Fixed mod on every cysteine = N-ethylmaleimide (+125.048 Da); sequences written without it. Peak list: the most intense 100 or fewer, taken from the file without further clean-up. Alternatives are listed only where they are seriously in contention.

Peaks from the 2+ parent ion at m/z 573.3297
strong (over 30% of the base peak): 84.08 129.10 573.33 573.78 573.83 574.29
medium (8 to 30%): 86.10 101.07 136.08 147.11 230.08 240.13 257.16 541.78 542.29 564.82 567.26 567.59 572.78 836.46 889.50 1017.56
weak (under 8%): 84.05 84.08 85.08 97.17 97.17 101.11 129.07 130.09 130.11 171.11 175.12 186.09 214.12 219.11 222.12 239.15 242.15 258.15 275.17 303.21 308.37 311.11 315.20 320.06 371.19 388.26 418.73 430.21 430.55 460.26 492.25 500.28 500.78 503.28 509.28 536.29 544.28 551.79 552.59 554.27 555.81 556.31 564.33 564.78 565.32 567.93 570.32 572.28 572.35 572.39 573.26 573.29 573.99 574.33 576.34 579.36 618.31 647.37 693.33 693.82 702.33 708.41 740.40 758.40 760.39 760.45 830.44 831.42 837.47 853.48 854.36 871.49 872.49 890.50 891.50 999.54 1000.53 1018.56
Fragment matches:
- imm. E-H2O, 84.05
- imm. K-NH3, 84.08
- imm. K-NH3 iso1, 85.08
- imm. L/I, 86.10
- imm. Q, 101.07
- a1, 101.11
- y1-H2O, 129.10
- y1-NH3, 130.09
- y1-H2O iso1, 130.11
- y1, 147.11
- b2-H2O, 239.15
- b2-NH3, 240.13
- b2, 257.16
- y2-NH3, 258.15
- y2, 275.17
- b7-NH3(2+), 371.19
- y3, 388.26
- b9(2+), 500.28
- y9(2+), 509.28
- p-H2O(2+), 564.33
- p-NH3(2+), 564.82
- p-NH3(2+) iso1, 565.32
- b5, 570.32
- p(2+), 573.33
- p(2+) iso1, 573.83
- p(2+) iso2, 574.33
- y5, 576.34
- y6, 647.37
- b7-H2O, 740.40
- b7, 758.40
- y7, 760.45
- b8-H2O, 853.48
- b8, 871.49
- b8 iso1, 872.49
- y8, 889.50
- y8 iso1, 890.50
- y8 iso2, 891.50
- b9, 999.54
- y9-NH3, 1000.53
- y9, 1017.56
- y9 iso1, 1018.56
Suggested sequence: KQELASTLQK (99%)
Modifications: none
Theoretical neutral mass: 1144.6452 Da
Explained intensity: 58%
Bond coverage: 8 of 9
Source protein: non-specific serine/threonine protein kinase (sti, M9PI41)
Taxon: Drosophila melanogaster

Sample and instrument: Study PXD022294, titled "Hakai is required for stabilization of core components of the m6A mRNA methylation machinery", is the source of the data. The sample was taken from Drosophila melanogaster. Sample conditions: strain: S2R+; material: cells; genotype: control knockdown (lacZ dsRNA). Proteolysis: trypsin. Recorded with HCD fragmentation (instrument: Q Exactive Plus).